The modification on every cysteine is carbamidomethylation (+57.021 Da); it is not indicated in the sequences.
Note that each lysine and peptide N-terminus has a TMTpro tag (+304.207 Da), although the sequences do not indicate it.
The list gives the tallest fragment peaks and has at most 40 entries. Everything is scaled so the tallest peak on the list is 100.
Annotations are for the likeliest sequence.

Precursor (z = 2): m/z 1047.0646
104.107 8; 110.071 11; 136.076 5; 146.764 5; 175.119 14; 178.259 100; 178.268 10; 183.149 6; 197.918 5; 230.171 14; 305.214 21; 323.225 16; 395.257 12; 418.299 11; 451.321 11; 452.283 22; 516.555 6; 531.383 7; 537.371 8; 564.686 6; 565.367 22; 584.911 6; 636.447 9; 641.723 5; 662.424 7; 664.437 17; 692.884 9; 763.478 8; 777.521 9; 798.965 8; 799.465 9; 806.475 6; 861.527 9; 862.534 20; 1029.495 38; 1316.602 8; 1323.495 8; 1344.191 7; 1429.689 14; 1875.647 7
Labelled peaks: 175.119 is y1; 1029.495 is y8; 1316.602 is y11; 1429.689 is y12; 452.283 is b1; 565.367 is b2; 664.437 is b3; 777.521 is b4; 537.371 is a2; 636.447 is a3; 110.071 is imm H; 305.214 is tag ion
Proposed peptides:
1. FLVLATDGLWETMHR, probability 0.90
PTMs: only the fixed ones
Elemental formula: C90[13C]7H150N22[15N]2O25S
Theoretical neutral mass: 2092.1100 Da
Precursor mass error: +2.2 ppm
Backbone bonds with an ion: 6 of 14
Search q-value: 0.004
Organism: Mus musculus
Neutral mass: 2092.115 Da
Order not shown by the fragments: A5-D7, G8-H14

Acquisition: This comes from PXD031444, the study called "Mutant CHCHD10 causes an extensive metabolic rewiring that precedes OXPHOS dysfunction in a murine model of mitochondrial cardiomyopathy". Species of origin: Mus musculus. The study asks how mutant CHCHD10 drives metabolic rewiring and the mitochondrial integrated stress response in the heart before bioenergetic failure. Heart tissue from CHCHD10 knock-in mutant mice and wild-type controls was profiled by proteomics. The peptides result from digestion with trypsin. Mass spectrometer: Orbitrap Fusion Lumos. Fragmentation method: HCD.